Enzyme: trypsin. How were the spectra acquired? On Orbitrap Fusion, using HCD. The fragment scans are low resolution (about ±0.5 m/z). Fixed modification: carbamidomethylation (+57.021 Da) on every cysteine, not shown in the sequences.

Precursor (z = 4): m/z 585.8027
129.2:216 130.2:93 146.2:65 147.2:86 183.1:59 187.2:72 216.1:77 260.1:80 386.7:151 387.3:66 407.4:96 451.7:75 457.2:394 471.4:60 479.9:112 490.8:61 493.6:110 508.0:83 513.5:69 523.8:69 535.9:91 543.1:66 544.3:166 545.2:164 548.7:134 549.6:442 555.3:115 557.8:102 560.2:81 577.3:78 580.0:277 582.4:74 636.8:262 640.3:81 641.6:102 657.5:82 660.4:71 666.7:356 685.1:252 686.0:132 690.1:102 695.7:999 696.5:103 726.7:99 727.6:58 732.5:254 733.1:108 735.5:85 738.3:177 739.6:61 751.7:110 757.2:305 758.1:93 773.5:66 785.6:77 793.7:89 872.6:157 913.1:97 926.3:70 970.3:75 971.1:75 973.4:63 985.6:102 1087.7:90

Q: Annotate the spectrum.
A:
b2 or y1-18: 129.2
y1: 147.2
y3^2: 187.2
y2: 260.1
y13^3: 457.2
y9^2: 479.9
y14^3: 490.8
y10^2: 544.3
y11^2: 580.0
y12^2 or y18-18^3: 636.8
y19^3: 666.7
y13^2: 685.1
y20^3: 695.7
y14^2: 735.5
b8-18 or y21^3: 738.3
y22^3: 757.2
y10: 1087.7

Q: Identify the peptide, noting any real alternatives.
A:
1. AGQSANRADTPLAEADEGRGLIK 0.99